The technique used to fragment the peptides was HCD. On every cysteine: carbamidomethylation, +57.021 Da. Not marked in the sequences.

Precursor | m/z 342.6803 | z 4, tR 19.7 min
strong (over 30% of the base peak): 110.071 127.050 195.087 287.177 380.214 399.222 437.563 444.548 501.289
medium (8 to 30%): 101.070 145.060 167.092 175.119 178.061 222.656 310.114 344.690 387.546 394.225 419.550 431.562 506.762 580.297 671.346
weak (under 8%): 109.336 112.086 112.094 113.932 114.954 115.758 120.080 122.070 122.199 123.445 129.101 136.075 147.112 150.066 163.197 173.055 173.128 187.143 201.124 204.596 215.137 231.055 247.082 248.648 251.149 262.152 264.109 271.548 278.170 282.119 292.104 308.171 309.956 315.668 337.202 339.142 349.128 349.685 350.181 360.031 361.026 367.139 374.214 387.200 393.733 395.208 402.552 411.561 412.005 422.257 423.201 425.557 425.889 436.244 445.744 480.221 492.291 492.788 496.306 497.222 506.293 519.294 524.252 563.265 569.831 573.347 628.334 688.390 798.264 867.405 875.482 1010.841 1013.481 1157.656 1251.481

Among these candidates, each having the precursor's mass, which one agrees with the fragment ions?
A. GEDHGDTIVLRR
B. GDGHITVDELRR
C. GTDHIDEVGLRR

Option B.

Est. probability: 99%
Ion assignments:
501.29,y8++
437.56,y11+++
110.07,immonium H
399.22,y10+++
380.21,y9+++
195.09,GH internal
287.18,y4++
310.11,DGH internal
344.69,y5++
222.66,y3++
175.12,y1+
394.23,y6++
167.09,GH-CO internal
145.06,a2+
671.35,y5-NH3+
173.06,b2+
173.13,TV-CO internal
308.17,GHI internal
339.14,a4+
215.14,IT internal
423.20,DGHI internal
251.15,HI internal
573.35,y4+
187.14,IT-CO internal
367.14,b4+
112.09,immonium R-NH3
278.17,y4-H2O++
201.12,TV internal
480.22,b5+
349.13,b4-H2O+